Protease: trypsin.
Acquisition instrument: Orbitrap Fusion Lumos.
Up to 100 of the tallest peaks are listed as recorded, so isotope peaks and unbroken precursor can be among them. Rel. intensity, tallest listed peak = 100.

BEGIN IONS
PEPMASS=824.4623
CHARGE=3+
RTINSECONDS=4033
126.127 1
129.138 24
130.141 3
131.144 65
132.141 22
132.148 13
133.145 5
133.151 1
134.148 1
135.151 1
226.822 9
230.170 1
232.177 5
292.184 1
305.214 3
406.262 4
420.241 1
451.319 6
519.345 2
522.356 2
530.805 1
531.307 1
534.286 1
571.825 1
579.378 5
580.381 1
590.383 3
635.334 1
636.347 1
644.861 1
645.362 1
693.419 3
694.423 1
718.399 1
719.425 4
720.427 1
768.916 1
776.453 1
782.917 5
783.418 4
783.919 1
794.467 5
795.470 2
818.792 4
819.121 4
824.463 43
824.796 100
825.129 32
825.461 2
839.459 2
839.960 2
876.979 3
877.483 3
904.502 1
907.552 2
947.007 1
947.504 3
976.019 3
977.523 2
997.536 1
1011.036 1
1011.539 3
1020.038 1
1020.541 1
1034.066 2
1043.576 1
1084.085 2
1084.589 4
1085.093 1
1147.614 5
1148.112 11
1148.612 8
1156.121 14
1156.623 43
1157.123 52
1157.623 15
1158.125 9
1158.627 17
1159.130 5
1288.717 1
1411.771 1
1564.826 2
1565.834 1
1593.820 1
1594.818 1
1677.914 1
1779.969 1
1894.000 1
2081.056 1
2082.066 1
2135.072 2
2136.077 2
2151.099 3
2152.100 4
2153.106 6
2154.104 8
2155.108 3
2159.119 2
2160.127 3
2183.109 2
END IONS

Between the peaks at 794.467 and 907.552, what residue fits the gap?
The gap is 113.085, which matches leucine or isoleucine (L/I), residue mass 113.084.

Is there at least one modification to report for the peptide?
Yes; a TMTpro tag on the N-terminus and a TMTpro tag on K17.

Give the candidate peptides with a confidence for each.
- [+304.2071]-TLAEGQRVEFEITNGAK[+304.2071], very strong

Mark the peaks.
  126.127 reporter ion
  129.138 reporter ion
  130.141 reporter ion
  131.144 reporter ion
  132.141 reporter ion
  132.148 reporter ion
  133.145 reporter ion
  133.151 reporter ion
  134.148 reporter ion
  135.151 reporter ion
  305.214 cleaved tag
  406.262 b1
  451.319 y1
  519.345 b2
  522.356 y2
  530.805 b7²⁺
  531.307 b7²⁺+i
  571.825 b8-NH3²⁺
  579.378 y3
  580.381 y3+i
  590.383 b3
  636.347 b9-NH3²⁺
  644.861 b9²⁺
  645.362 b9²⁺+i
  693.419 y4
  694.423 y4+i
  718.399 b10²⁺
  719.425 b4
  720.427 b4+i
  776.453 b5
  782.917 b11²⁺
  783.418 b11²⁺+i
  783.919 b11²⁺+2i
  794.467 y5
  795.470 y5+i
  818.792 parent-NH3³⁺
  819.121 parent-NH3³⁺+i
  824.463 parent³⁺
  824.796 parent³⁺+i
  825.129 parent³⁺+2i
  825.461 parent³⁺+3i
  839.459 b12²⁺
  839.960 b12²⁺+i
  876.979 y13²⁺
  877.483 y13²⁺+i
  904.502 b6
  907.552 y6
  947.007 b14²⁺
  1011.036 b16²⁺
  1011.539 b16²⁺+i
  1043.576 b7-NH3
  1288.717 b9
  1411.771 y10
  1564.826 b11
  1565.834 b11+i
  1677.914 b12

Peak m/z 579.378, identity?
m/z 579.378 is y3: the last 3 residues (GAK), charge 1+.

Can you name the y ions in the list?
y1, y2, y3, y4, y5, y6, y10 and y13.

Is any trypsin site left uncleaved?
1 found, after R7.

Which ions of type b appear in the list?
b1, b2, b3, b4, b5, b6, b7, b9, b10, b11, b12, b14 and b16.